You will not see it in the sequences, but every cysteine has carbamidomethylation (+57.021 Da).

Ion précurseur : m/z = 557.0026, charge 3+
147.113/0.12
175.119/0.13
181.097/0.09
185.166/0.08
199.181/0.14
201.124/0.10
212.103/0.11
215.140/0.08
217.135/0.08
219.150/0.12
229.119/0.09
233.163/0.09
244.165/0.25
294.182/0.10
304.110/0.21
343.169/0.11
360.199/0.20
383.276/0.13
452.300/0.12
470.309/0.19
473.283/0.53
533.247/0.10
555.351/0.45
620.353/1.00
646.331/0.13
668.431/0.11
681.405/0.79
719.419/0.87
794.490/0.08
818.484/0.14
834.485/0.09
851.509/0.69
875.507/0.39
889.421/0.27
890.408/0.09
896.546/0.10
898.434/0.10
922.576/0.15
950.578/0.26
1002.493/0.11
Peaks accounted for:
m/z 175.119: y1+ +R
m/z 360.199: y3+ +NA
m/z 473.283: y4+ +L
m/z 620.353: y5+ +F
m/z 719.419: y6+ +V
m/z 818.484: y7+ +V
m/z 875.507: y8+ +G
m/z 383.276: b3+ +RLI
m/z 470.309: b4+ +S
m/z 681.405: b6+ +PN
m/z 794.490: b7+ +L
m/z 851.509: b8+ +G
m/z 950.578: b9+ +V
m/z 343.169: y3-NH3+
m/z 452.300: b4-H2O+
m/z 834.485: b8-NH3+
m/z 201.124: int IS
m/z 212.103: int PN
Candidates:
1) RLISPNLGVVFLNAR | very strong
Molecular formula: C76H129N23O19 | Matched intensity: 66% | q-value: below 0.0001 | Taxon: Bos taurus | Measured neutral mass: 1667.986 Da
Looks chimeric with: FRDNLQDLLPTLPK (3+), giving y1+ 147.113, y2+ 244.165, b4+ 533.247, y5+ 555.351, b5+ 646.331, y6+ 668.431, b7+ 889.421, y8+ 896.546

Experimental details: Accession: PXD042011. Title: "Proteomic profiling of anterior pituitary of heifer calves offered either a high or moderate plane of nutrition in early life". The biological source of the sample is Bos taurus. The study asks how an enhanced plane of nutrition in early life affects the anterior pituitary proteome of heifer calves. Calves were fed a high or moderate plane of nutrition from 3 to 21 weeks of age. Anterior pituitary tissue was then harvested for label-free proteomics. Conditions of this sample: material: anterior pituitary; time: 21 weeks of age. Protease for the digest: trypsin. MS2 spectra: HCD, acquired on Q Exactive HF.